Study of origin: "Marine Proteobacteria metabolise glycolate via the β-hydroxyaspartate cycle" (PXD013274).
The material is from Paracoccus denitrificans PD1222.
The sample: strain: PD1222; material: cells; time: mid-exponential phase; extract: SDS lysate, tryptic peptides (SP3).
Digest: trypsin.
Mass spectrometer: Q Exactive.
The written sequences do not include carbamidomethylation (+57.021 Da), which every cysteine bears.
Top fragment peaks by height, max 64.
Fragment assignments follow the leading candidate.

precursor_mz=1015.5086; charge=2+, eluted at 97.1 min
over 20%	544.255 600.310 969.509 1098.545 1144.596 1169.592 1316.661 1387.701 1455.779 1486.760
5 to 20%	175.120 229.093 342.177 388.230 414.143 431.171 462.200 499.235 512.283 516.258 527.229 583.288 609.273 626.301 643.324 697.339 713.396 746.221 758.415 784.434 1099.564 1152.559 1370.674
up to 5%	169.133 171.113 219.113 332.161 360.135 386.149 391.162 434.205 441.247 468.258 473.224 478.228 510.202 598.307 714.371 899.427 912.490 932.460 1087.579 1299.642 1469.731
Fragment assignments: y3 +RVN at 388.230, y5 +PD at 600.310, y6 +L at 713.396, y7 +A at 784.434, y8 +Q at 912.490, y9 +G at 969.509, y10 +E at 1098.545, y11 +A at 1169.592, y12 +F at 1316.661, y13 +A at 1387.701, y14 +V at 1486.760, b4 at 431.171, b5 +L at 544.255, b6 +V at 643.324, b7 +A at 714.371, b9 +FA at 932.460, y5-NH3 at 583.288, y11-NH3 at 1152.559, y12-NH3 at 1299.642, y13-NH3 at 1370.674, y14-NH3 at 1469.731, b4-NH3 at 414.143, b5-NH3 at 527.229, b6-NH3 at 626.301, b7-NH3 at 697.339, a5 at 516.258, internal VA at 171.113, internal AF at 219.113, internal NN at 229.093, internal NNL at 342.177, internal MNN at 360.135, internal NNLV at 441.247, internal PDRV at 468.258
First choice: AMNNLVAFAEGQALPDRVN
Estimated confidence: 0.99
Modifications: none | Molecular formula: C87H140N26O28S | Precursor mass error: -1.2 ppm | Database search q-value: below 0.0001 | Protein: D-isomer specific 2-hydroxyacid dehydrogenase, NAD-binding protein (Pden_2196, A1B444) | Protein positions: 298-316 | Species: Paracoccus denitrificans | Precursor neutral mass: 2029.003 Da